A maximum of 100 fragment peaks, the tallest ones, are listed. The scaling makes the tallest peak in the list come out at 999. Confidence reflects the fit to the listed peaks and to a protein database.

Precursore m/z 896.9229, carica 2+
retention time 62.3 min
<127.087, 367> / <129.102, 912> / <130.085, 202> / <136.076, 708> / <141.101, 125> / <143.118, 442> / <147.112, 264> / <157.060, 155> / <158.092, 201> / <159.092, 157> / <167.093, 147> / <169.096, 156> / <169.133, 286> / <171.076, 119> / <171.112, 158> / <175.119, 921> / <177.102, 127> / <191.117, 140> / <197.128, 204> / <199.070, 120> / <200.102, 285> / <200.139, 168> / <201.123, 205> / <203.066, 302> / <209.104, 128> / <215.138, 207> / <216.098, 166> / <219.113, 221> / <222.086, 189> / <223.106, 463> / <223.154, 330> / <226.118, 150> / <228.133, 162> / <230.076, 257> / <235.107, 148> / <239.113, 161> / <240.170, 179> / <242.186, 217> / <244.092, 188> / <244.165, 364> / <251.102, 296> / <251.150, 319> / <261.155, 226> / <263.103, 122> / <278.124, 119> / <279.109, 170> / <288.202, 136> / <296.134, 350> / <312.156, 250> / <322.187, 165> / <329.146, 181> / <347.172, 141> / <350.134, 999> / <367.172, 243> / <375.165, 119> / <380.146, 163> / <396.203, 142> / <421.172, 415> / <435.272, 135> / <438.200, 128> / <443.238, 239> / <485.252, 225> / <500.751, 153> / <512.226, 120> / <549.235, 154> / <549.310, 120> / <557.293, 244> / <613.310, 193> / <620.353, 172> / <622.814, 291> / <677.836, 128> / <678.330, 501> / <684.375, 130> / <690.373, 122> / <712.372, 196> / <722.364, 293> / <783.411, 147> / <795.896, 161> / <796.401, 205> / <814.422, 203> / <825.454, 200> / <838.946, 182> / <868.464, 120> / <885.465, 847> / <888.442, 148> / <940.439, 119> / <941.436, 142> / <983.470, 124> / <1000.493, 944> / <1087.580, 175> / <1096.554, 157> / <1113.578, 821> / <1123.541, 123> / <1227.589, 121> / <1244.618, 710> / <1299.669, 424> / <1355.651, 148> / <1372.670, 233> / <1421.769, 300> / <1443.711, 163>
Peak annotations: 158.092 [y1-17] | 175.119 [y1] | 203.066 [b2] | 288.202 [y2] | 347.172 [int. FAQ] | 350.134 [b3] | 421.172 [b4] | 435.272 [y3] | 443.238 [y7^2] | 500.751 [y8^2] | 549.235 [b5] | 549.310 [y4] | 557.293 [y9^2] | 620.353 [y5] | 622.814 [y10^2] | 677.836 [y11-18^2] | 678.330 [y11-17^2] | 722.364 [y12^2] | 795.896 [y13^2] | 796.401 [y13^2 isotope] | 814.422 [y6] | 885.465 [y7] | 983.470 [y8-17] | 1000.493 [y8] | 1096.554 [y9-17] | 1113.578 [y9] | 1227.589 [y10-17] | 1244.618 [y10] | 1355.651 [y11-17] | 1372.670 [y11] | 1443.711 [y12]
Best hit: SDFAQMLDAH(cam)ANFLR (prob. 90%)
Modifications: carbamidomethylation on H10; Theoretical neutral mass: 1791.8363 Da; Matched intensity: 41%; Cleavages seen: 13 of 14; Protein: Peptidoglycan-associated lipoprotein (pal, P0A913); Protein's organism: Escherichia coli

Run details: Material from Escherichia coli was analysed. The protease used was trypsin. Fragment spectra were generated by HCD and measured on Q Exactive.